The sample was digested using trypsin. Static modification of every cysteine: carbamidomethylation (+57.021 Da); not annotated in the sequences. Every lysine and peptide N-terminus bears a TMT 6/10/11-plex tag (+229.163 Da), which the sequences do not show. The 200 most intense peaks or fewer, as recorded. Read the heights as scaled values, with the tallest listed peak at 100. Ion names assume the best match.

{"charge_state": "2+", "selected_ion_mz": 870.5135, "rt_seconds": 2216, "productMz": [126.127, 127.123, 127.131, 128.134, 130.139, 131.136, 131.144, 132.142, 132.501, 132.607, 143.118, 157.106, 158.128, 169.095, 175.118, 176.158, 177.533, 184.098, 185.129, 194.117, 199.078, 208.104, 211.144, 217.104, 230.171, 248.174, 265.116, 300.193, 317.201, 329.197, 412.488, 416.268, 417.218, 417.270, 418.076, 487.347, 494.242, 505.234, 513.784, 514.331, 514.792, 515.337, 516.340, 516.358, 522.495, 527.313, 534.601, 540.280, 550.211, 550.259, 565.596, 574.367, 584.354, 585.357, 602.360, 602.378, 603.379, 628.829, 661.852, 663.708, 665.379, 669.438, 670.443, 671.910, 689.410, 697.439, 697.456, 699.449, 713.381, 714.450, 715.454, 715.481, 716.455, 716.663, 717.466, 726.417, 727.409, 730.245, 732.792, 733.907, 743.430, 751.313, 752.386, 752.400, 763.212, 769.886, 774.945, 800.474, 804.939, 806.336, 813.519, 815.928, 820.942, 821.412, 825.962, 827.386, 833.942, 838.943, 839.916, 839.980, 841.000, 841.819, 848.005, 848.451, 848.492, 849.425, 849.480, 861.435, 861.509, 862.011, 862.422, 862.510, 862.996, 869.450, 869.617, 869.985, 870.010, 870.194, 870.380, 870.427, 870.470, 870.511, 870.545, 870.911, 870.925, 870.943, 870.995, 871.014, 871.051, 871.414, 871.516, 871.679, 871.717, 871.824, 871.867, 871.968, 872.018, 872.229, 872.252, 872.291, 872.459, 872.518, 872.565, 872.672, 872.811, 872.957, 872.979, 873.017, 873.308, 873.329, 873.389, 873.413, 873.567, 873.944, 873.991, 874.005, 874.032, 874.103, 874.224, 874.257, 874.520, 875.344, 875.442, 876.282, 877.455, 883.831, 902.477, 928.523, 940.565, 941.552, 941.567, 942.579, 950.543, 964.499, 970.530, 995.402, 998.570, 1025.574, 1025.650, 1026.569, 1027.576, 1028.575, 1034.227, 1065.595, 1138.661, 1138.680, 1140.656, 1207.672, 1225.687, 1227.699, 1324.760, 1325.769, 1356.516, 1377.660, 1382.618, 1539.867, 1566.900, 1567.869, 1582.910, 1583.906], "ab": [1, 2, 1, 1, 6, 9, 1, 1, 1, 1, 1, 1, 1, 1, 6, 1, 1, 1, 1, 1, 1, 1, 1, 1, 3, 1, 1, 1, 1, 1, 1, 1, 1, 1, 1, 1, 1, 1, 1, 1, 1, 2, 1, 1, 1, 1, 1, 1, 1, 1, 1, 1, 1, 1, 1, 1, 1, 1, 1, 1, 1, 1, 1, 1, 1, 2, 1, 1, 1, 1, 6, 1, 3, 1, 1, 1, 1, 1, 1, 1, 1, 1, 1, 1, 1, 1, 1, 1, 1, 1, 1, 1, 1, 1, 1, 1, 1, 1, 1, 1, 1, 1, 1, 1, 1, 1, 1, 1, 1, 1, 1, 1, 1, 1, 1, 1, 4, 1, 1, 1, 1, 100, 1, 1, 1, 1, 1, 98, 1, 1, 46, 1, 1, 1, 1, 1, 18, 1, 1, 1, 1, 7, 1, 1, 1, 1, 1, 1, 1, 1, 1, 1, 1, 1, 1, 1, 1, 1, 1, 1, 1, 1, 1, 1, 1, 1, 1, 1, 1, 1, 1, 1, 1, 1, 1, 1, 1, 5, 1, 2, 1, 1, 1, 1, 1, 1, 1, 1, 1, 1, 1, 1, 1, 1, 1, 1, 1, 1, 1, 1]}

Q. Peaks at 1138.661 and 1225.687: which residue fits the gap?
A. The step is 87.026; serine (S) has residue mass 87.032 and matches it.

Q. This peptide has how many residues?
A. Peptide length = 15 residues.

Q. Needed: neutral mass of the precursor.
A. Mass (neutral) 1739.012 Da, computed as (m/z − 1.00728) × 2.

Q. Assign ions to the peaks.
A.
| m/z | ion |
|---|---|
| 175.118 | y1 +R |
| 743.430 | y7 |
| 800.474 | y8 +G |
| 928.523 | y9 +Q |
| 1025.574 | y10 +P |
| 1138.661 | y11 +I |
| 1225.687 | y12 +S |
| 1324.760 | y13 +V |
| 317.201 | b1 +S |
| 416.268 | b2 +V |
| 515.337 | b3 +V |
| 602.378 | b4 +S |
| 715.454 | b5 +I |
| 940.565 | b7 +PQ |
| 726.417 | y7-NH3 |
| 1207.672 | y12-H2O |
| 584.354 | b4-H2O |
| 697.439 | b5-H2O |
| 487.347 | a3 |
| 861.509 | precursor-H2O 2+ |
| 862.011 | precursor-NH3 2+ |
| 870.511 | precursor 2+ |
| 185.129 | int IA |
| 211.144 | int IP |
| 300.193 | int VSI |
| 230.171 | tag ion |
| 126.127 | tag reporter |
| 127.123 | tag reporter |
| 127.131 | tag reporter |
| 128.134 | tag reporter |
| 130.139 | tag reporter |
| 131.136 | tag reporter |
| 131.144 | tag reporter |
| 132.142 | tag reporter 13C |
| 417.270 | b2 13C |
| 516.340 | b3 13C |
| 603.379 | b4 13C |
| 716.455 | b5 13C |
| 862.510 | precursor-NH3 2+ 13C |
| 941.567 | b7 13C |
| 1026.569 | y10 13C |
| 1027.576 | y10 13C2 |

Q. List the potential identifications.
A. SVVSIPQGPSTIAVR (99%)

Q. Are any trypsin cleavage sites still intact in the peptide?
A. Missed cleavages: none.

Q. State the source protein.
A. fructose-bisphosphate aldolase (HaLaN_09388, A0A699Z3E4, Haematococcus lacustris), residues 25 to 39.